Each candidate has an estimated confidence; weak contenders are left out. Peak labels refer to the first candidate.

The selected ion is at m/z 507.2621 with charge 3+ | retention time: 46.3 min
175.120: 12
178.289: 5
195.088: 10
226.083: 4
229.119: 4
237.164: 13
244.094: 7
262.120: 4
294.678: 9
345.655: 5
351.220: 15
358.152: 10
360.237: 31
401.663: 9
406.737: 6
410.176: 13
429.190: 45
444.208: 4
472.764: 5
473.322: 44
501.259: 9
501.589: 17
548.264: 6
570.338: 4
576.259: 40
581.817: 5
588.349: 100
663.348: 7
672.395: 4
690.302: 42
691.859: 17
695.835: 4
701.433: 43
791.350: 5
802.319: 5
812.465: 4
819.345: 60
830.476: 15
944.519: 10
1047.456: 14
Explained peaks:
| m/z | ion |
|---|---|
| 175.12 | y1 |
| 360.24 | y3 |
| 473.32 | y4 |
| 237.16 | y4^2 |
| 588.35 | y5 |
| 294.68 | y5^2 |
| 701.43 | y6 |
| 351.22 | y6^2 |
| 830.48 | y7 |
| 944.52 | y8 |
| 472.76 | y8^2 |
| 581.82 | y10^2 |
| 663.35 | y11^2 |
| 691.86 | y12^2 |
| 195.09 | b2 |
| 358.15 | b3 |
| 429.19 | b4 |
| 576.26 | b5 |
| 690.30 | b6 |
| 345.66 | b6^2 |
| 819.35 | b7 |
| 410.18 | b7^2 |
| 1047.46 | b9 |
| 570.34 | y5-H2O |
| 812.47 | y7-H2O |
| 406.74 | y7-H2O^2 |
| 802.32 | b7-NH3 |
| 401.66 | b7-NH3^2 |
| 548.26 | a5 |
| 791.35 | a7 |
| 501.26 | precursor-H2O^3 |
| 501.59 | precursor-NH3^3 |
| 226.08 | int NE-H2O |
| 229.12 | int LD |
| 244.09 | int NE |
| 262.12 | int FN |
Leading candidate: HGYAFNELDLGKR (0.99)
Mods: none; Molecular formula: C68H102N20O20; Mass error: +4.3 ppm; Bonds covered: 11 of 12; Source protein: Macrodomain Ori protein (maoP, P0ADN4); Species: Escherichia coli; Precursor neutral mass: 1518.764 Da

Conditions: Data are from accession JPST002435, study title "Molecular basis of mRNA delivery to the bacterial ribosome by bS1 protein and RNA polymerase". Material from Escherichia coli was analysed. Sample details: fraction: peptide SEC fraction 11. Proteins were subjected to digestion with trypsin. Acquisition: HCD on Orbitrap Fusion Lumos.